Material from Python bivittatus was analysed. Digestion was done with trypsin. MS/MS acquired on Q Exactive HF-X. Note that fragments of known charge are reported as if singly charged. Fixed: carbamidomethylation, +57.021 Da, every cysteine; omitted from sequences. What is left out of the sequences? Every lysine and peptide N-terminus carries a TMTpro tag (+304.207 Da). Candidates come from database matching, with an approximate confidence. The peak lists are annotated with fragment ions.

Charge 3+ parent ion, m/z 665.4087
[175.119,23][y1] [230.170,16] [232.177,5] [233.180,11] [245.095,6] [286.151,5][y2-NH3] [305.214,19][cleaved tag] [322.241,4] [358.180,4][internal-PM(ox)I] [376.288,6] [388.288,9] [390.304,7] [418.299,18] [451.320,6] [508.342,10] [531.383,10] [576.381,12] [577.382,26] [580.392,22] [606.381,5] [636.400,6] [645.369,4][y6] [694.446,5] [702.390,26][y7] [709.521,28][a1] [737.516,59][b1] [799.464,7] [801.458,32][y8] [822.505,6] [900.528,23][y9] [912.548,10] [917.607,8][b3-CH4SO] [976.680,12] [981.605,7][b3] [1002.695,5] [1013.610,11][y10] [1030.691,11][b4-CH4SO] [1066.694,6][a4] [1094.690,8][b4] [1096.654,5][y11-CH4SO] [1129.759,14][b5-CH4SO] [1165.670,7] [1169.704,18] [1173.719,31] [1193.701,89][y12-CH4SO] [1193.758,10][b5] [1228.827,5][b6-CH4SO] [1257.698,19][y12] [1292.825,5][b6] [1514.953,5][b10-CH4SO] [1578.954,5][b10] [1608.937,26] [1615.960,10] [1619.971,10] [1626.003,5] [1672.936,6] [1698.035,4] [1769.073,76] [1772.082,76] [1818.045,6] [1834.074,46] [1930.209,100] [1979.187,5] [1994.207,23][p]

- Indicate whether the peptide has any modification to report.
  Yes, namely oxidation on M3.

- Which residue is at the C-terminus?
  It is arginine (R).

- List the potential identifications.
  * KPM(ox)IVVGSAALQR	0.99

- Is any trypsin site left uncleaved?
  Missed cleavages: none.

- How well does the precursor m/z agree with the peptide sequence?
  The calculated m/z comes out at 665.4074, for an error of +2.0 ppm.

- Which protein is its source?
  NADH-ubiquinone oxidoreductase 75 kDa subunit, mitochondrial (NDUFS1, A0A9F2R522), residues 414 to 426.

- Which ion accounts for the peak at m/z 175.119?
  mz=175.119; ion=y1; description=the last residue (R), charge 1+